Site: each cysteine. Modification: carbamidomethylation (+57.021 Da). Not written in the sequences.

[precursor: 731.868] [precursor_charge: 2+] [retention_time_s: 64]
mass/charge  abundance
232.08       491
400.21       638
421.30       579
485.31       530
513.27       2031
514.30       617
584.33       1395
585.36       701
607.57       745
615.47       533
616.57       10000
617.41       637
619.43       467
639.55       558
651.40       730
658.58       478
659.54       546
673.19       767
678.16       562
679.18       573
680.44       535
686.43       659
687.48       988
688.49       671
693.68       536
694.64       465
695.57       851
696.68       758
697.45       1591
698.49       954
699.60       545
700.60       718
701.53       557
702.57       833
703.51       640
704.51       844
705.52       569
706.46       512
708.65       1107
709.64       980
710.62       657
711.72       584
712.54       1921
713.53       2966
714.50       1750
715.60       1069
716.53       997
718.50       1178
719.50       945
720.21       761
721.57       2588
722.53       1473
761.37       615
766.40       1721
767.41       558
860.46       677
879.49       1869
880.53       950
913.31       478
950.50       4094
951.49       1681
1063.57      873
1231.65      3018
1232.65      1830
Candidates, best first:
* ACPAIALDTEFVR, 99%
Elemental formula: C64H103N17O20S
Calculated monoisotopic mass: 1461.7286 Da
Explained intensity: 50%
Bonds covered: 7 of 12
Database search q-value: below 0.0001
Ion assignments: b2 232.08 | b4 400.21 | y3 421.30 | a5 485.31 | b5 513.27 | b5 iso1 514.30 | b6 584.33 | b6 iso1 585.36 | y11^2 616.57 | y5 651.40 | y12-H2O^2 687.48 | b7 697.45 | y6 766.40 | y6 iso1 767.41 | y7 879.49 | y7 iso1 880.53 | y8 950.50 | y8 iso1 951.49 | y9 1063.57 | y11 1231.65 | y11 iso1 1232.65

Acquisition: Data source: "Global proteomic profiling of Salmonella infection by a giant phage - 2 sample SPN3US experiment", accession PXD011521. Cells pelleted and boiled in SDS buffer; SDS-PAGE with six gel slices per lane; TCEP reduction, iodoacetamide alkylation, trypsin digestion; label-free HPLC-ESI-MS/MS on an LTQ Orbitrap Velos Pro. Cleaved with trypsin. Instrument used: LTQ Orbitrap Velos. Fragments were measured at unit resolution, so match them within 0.5 m/z.